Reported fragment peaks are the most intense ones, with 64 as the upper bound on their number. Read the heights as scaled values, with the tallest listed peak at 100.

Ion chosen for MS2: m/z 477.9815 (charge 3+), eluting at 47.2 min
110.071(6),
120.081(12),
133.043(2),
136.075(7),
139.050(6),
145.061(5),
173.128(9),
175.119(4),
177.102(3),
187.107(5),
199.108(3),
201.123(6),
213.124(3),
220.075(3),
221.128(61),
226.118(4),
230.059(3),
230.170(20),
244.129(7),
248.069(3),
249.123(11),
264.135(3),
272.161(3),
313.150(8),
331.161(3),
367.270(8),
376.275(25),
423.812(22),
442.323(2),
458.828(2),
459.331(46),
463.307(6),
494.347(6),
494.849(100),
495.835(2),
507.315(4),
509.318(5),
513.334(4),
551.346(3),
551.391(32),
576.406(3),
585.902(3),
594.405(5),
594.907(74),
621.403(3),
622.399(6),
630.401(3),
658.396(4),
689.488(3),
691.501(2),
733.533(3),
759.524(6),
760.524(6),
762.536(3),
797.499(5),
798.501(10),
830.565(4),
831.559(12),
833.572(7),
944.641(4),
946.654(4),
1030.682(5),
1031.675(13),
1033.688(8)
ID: SGVSLAALK(tmt)K(tmt)
Assignment confidence: very high
PTMs: a TMT 6/10/11-plex tag on K9 and a TMT 6/10/11-plex tag on K10
Formula: C59[13C]8H120N14[15N]2O17
Calculated mass: 1430.9226 Da
Mass error: +0.0 ppm
Bonds covered: 8 of 9
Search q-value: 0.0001
Observed mass: 1430.923 Da
Order not shown by the fragments: S1-G2
Fragment ions:
| m/z | ion |
|---|---|
| 376.275 | y1 |
| 733.533 | y2 |
| 367.270 | y2²⁺ |
| 423.812 | y3²⁺ |
| 459.331 | y4²⁺ |
| 494.849 | y5²⁺ |
| 551.391 | y6²⁺ |
| 594.907 | y7²⁺ |
| 145.061 | b2 |
| 244.129 | b3 |
| 331.161 | b4 |
| 585.902 | y7-H2O²⁺ |
| 226.118 | b3-H2O |
| 313.150 | b4-H2O |
| 173.128 | int(SL-CO) |
| 187.107 | int(VS) |
| 201.123 | int(SL) |
| 272.161 | int(SLA) |
| 230.170 | tag ion |

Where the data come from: The sample was prepared from Felis catus. Sample conditions: material: kidney medulla. The digestion used trypsin. The measurements were made on Orbitrap Fusion Lumos.